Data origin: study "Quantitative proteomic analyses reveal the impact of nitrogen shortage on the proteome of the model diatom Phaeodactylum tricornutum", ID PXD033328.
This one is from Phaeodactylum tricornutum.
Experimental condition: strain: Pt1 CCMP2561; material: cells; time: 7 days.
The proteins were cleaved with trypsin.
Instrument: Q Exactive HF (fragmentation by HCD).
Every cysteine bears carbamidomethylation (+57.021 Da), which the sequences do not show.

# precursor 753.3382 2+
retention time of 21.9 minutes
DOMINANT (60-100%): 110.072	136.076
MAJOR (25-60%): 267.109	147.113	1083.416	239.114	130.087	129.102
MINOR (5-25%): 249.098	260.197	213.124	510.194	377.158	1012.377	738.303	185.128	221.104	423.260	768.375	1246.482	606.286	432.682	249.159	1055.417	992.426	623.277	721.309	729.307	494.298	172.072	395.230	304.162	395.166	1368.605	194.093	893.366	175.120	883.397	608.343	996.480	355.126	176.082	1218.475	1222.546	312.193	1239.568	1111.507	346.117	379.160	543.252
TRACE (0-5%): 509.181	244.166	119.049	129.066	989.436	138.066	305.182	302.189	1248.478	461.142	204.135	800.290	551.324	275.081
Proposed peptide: HEQDLDCGGAYIK
Certainty: 99%
Modifications: only the fixed ones
Precursor mass error: +0.1 ppm
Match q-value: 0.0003
Protein match: Calreticulin (PHATRDRAFT_41172, B7GDH4)
Peaks accounted for: 110.072 (imm(H)), 129.066 (GA internal), 129.102 (y1-H2O), 130.087 (y1-NH3), 136.076 (imm(Y)), 147.113 (y1), 239.114 (a2), 249.098 (b2-H2O), 260.197 (y2), 267.109 (b2), 275.081 (CGG internal), 346.117 (CGGA internal), 377.158 (b3-H2O), 395.166 (b3), 423.260 (y3), 494.298 (y4), 510.194 (b4), 551.324 (y5), 608.343 (y6), 623.277 (b5), 738.303 (b6), 768.375 (y7), 883.397 (y8), 996.480 (y9), 1012.377 (b9), 1055.417 (a10), 1083.416 (b10), 1111.507 (y10), 1222.546 (y11-NH3), 1239.568 (y11), 1246.482 (b11), 1368.605 (y12)